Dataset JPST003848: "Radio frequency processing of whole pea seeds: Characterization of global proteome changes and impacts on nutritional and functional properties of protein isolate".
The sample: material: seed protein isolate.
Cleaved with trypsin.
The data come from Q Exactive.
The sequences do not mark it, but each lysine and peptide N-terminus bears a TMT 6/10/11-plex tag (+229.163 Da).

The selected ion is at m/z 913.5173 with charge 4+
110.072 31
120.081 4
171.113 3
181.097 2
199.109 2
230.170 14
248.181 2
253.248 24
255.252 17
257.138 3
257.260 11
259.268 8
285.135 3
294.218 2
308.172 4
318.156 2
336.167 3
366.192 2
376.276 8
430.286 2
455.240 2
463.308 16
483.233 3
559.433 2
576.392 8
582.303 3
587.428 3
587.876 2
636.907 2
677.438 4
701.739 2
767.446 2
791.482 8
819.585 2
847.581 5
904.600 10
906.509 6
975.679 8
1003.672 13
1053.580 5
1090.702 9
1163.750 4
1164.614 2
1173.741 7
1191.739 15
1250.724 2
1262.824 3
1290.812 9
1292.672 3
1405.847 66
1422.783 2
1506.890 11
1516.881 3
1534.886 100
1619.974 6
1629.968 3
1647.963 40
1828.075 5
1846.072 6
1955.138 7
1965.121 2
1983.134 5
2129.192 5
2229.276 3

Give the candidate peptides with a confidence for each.
KLFGVSTVDEIPTHFVLQQFDNTLSK 0.99

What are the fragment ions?
b10 (1534.886) | b9 (1405.847) | b11 (1647.963) | H immonium (110.072) | y2 (463.308) | b7 (1191.739) | cleaved tag (230.170) | b5 (1003.672) | a10 (1506.890) | b4 (904.600) | b8 (1290.812) | b6 (1090.702) | a5 (975.679) | y5 (791.482) | y3 (576.392) | y1 (376.276) | b7-H2O (1173.741) | a14 (1955.138) | b13 (1846.072) | a11 (1619.974) | y6 (906.509) | b13-H2O (1828.075) | b14 (1983.134) | b3 (847.581) | y7 (1053.580) | F immonium (120.081) | a7 (1163.750) | y4 (677.438) | b10-H2O (1516.881) | b11-H2O (1629.968) | PT-CO internal (171.113) | PTH internal (336.167) | HF-CO internal (257.138) | b1 (587.428) | b16 (2229.276) | a8 (1262.824) | HF internal (285.135) | PTHFV internal (582.303) | y9-NH3 (1292.672) | PTHF internal (483.233) | b14-H2O (1965.121) | a1 (559.433) | y10 (1422.783) | a3 (819.585) | y8-NH3 (1164.614) | b8-H2O^2 (636.907) | PT internal (199.109) | PTH-H2O internal (318.156) | b1^2 (294.218) | PT-H2O internal (181.097)

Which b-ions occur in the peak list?
b1, b3, b4, b5, b6, b7, b8, b9, b10, b11, b13, b14 and b16.

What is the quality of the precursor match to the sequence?
With a calculated m/z of 913.5155, the error comes to +2.0 ppm.

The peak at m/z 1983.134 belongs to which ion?
m/z 1983.134 is labelled b14, which refers to the first 14 residues (KLFGVSTVDEIPTH), charge 1+.

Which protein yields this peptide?
Protein transport protein Sec24-like At4g32640 (KIW84_066222, A0A9D4WF72, Pisum sativum), residues 995 to 1020.